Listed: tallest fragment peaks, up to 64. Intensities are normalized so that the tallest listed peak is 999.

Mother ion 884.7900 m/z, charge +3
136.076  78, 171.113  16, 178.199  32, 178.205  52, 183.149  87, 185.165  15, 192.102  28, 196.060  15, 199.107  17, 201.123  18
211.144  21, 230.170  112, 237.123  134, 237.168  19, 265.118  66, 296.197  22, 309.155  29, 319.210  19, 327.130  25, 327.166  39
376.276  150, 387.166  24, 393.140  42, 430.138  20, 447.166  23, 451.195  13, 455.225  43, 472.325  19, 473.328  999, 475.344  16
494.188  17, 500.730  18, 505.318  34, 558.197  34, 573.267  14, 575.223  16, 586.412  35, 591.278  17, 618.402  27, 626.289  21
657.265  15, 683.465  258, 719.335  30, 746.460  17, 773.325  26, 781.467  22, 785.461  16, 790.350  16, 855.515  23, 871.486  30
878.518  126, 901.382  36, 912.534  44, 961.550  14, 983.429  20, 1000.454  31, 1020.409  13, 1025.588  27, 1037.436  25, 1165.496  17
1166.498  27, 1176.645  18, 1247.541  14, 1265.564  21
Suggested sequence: YTPTQQGNM(ox)QVLVTYGGDPIPK(tmt)
Confidence in the match: 0.99
Mods: oxidation on M9 and a TMT 6/10/11-plex tag on K22; Theoretical neutral mass: 2651.3468 Da; Matched intensity: 75%; Bonds covered: 12 of 21; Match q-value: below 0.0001
Assignments: 136.076 imm. Y, 171.113 int TP-CO, 183.149 int PI-CO, 199.107 int TP, 201.123 int VT, 211.144 int PI, 230.170 tag ion, 237.123 a2, 237.168 y2++, 265.118 b2, 309.155 int PTQ-H2O, 327.130 int GGDP, 327.166 int PTQ, 376.276 y1, 393.140 int YGGD, 447.166 int QGNM(ox), 455.225 int PTQQ, 473.328 y2, 573.267 b5-H2O, 586.412 y3, 591.278 b5, 626.289 int PTQQGN, 683.465 y4, 719.335 b6, 781.467 y5-NH3, 855.515 y6, 912.534 y7, 1020.409 b9-NH3, 1037.436 b9, 1165.496 b10, 1176.645 y9, 1247.541 b11-NH3

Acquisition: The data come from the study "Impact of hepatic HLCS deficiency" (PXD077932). This one is from Mus musculus. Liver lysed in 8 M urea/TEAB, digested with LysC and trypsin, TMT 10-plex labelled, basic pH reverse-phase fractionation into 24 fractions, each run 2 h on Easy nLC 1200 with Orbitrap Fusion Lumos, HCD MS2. Digest: trypsin. Mass spectrometer Orbitrap Fusion Lumos, fragmentation HCD.